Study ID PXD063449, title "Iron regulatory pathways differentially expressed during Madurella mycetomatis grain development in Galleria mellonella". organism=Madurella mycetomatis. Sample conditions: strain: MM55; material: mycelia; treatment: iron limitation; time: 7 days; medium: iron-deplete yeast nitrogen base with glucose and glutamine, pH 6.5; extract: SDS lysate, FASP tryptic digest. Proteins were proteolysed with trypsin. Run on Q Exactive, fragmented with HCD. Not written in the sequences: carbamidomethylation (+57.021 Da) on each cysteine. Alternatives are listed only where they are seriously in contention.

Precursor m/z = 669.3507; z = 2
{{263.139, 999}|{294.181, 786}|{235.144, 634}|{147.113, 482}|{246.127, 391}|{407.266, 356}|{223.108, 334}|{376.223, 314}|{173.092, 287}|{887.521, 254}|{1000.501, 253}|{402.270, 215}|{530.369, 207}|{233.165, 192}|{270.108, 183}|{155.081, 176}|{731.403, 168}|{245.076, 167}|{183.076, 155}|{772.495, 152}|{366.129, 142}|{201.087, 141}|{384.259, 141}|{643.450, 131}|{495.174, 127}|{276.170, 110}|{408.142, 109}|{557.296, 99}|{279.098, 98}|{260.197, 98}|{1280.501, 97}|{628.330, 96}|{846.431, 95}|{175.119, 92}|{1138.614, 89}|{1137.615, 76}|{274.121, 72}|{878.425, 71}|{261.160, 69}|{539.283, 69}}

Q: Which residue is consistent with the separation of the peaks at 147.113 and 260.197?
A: The gap equals 113.084 and corresponds to leucine or isoleucine (L/I), which has a residue mass of 113.084.

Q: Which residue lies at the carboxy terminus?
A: That is lysine (K).

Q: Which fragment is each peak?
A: {"147.113": "y1+", "260.197": "y2+", "402.270": "y4+", "530.369": "y5+", "643.450": "y6+", "772.495": "y7+", "887.521": "y8+", "1137.615": "y10+", "201.087": "b2+", "384.259": "y4-H2O+", "183.076": "b2-H2O+", "270.108": "b3-H2O+", "173.092": "a2+", "366.129": "int(SYD)", "408.142": "int(YDE)", "495.174": "int(SYDE)", "1138.614": "y10+ isotope"}

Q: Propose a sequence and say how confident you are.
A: EASYDEIKAAIK (confidence 99%)

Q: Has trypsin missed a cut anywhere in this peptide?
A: Yes; the enzyme missed 1, after K8.

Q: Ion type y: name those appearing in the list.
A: y1, y2, y4, y5, y6, y7, y8 and y10.

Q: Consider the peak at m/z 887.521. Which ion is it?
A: m/z 887.521 represents y8+, namely the last 8 residues (DEIKAAIK), charge 1+.

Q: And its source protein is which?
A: Glyceraldehyde-3-phosphate dehydrogenase (MMYC01_202119, G0Z838), residues 251 to 262.